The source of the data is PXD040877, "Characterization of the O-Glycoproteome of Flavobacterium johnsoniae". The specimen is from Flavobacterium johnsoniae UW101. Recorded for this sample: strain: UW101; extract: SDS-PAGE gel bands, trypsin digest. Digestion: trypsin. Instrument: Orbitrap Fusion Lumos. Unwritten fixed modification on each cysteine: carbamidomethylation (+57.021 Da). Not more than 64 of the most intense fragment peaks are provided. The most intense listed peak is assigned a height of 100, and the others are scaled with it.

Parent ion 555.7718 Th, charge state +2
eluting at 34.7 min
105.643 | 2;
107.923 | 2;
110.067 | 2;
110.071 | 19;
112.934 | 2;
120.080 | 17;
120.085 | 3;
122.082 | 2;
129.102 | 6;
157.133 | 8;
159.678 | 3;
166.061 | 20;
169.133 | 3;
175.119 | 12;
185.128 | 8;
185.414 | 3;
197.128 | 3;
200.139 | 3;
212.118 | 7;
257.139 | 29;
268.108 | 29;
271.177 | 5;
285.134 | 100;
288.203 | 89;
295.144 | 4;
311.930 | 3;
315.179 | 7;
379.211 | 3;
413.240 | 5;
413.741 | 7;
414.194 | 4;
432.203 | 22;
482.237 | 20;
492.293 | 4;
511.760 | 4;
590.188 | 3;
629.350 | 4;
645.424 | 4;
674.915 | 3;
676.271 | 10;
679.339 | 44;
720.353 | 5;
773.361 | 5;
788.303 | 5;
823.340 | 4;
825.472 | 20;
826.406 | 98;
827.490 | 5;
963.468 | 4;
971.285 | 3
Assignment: FHFFEDLR (99%)
Modifications: none; Monoisotopic mass: 1109.5294 Da; Intensity explained: 70%; Cleavages seen: 5 of 7; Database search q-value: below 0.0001; Protein's organism: Flavobacterium johnsoniae; Stretches of unproven order: F4-D6
Marked peaks:
| m/z | ion |
|---|---|
| 110.07 | immonium H |
| 120.08 | immonium F |
| 175.12 | y1 |
| 257.14 | a2 |
| 271.18 | y2-NH3 |
| 285.13 | b2 |
| 288.20 | y2 |
| 295.14 | internal-FF |
| 414.19 | b3-H2O |
| 432.20 | b3 |
| 482.24 | y7²⁺ |
| 679.34 | y5 |
| 823.34 | b6 |
| 826.41 | y6 |
| 963.47 | y7 |
Another precursor seems to contribute: AIVPVHLFGR, 2+, precursor 554.83. Ions: b2 185.13, y3 379.21, y4 492.29, y5 629.35, y7 825.47